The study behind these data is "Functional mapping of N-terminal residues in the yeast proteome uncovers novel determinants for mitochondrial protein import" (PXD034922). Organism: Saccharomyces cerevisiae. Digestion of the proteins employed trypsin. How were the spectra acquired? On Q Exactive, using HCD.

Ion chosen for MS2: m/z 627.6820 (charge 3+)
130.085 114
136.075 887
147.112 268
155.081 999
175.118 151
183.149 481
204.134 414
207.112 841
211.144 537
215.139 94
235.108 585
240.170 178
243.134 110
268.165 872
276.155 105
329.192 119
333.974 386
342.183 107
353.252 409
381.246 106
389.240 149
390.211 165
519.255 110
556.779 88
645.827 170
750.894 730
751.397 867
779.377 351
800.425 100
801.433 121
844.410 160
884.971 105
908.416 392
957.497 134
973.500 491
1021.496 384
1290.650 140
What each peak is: int PG at 155.08, imm Y at 136.08, b3 at 268.17, y14(2+) iso1 at 751.40, y14(2+) at 750.89, b2 at 211.14, y9 at 973.50, a2 at 183.15, a4 at 353.25, y1 at 147.11, a3 at 240.17, y12(2+) at 645.83, y3 at 389.24, y12 at 1290.65, y1-NH3 at 130.09, int IE at 243.13, int PLM at 342.18, b4 at 381.25, y2 at 276.16, int IE-CO at 215.14
Best candidate: IPGIPLMSVGGHAYVIEK, 0.90
Modified residues: none | Chemical formula: C87H141N21O23S | Calculated mass: 1880.0230 Da | Mass error: +0.6 ppm | Bond coverage: 8 of 17 | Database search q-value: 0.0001 | Measured neutral mass: 1880.024 Da | Order not shown by the fragments: I1-P2, P5-L6, M7-V9, G10-V15
Likely co-fragmented peptide: AYLEM[Oxidation]LEWGK/2 at m/z 628.31, with y2 at 204.13, b2 at 235.11, y3 at 390.21, y4 at 519.26, y6 at 779.38, y7 at 908.42, y8 at 1021.50